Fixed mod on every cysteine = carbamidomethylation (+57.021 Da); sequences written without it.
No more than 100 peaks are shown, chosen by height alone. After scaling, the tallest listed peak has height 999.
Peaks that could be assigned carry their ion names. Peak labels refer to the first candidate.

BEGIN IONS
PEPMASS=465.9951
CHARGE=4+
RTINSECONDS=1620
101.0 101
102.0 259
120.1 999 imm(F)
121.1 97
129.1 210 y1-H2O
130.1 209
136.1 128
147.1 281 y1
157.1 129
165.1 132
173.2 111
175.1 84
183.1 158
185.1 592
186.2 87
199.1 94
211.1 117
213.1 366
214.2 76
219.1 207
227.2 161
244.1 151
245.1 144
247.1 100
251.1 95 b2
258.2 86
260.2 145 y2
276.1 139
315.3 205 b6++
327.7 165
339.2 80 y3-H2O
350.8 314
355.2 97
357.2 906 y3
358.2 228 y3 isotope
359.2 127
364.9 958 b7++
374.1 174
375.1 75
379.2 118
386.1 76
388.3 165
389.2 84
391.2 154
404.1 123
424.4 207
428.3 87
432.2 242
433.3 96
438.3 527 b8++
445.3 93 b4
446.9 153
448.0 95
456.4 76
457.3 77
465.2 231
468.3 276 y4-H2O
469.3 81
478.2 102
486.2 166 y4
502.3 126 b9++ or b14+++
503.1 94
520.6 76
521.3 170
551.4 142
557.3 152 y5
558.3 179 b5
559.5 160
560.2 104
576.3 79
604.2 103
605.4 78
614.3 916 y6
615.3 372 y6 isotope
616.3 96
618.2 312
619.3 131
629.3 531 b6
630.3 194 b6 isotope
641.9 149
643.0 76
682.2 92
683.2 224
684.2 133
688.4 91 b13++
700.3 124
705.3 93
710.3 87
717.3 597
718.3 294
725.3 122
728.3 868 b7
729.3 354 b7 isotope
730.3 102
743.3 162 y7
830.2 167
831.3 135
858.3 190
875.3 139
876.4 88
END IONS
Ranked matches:
- LHHGLAVFQDEGAEPLK [99%]
Molecular formula: C84H129N23O25 | Matched intensity: 45% | Cleavages seen: 13 of 16 | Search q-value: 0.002 | Neutral mass: 1859.951 Da | Order not shown by the fragments: L1-H2, H3-G4, Q9-D10

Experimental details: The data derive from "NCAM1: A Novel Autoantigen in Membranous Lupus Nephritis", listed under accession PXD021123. Organism of origin: Homo sapiens. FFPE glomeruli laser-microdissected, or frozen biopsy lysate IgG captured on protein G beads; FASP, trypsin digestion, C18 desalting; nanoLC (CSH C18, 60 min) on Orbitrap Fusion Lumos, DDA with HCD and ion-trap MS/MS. Experimental condition: material: frozen kidney biopsy tissue; extract: IgG co-immunoprecipitation (protein G beads). Proteins were cut into peptides with trypsin. Spectrometer: Orbitrap Fusion Lumos. The fragment scans are low resolution (about ±0.5 m/z).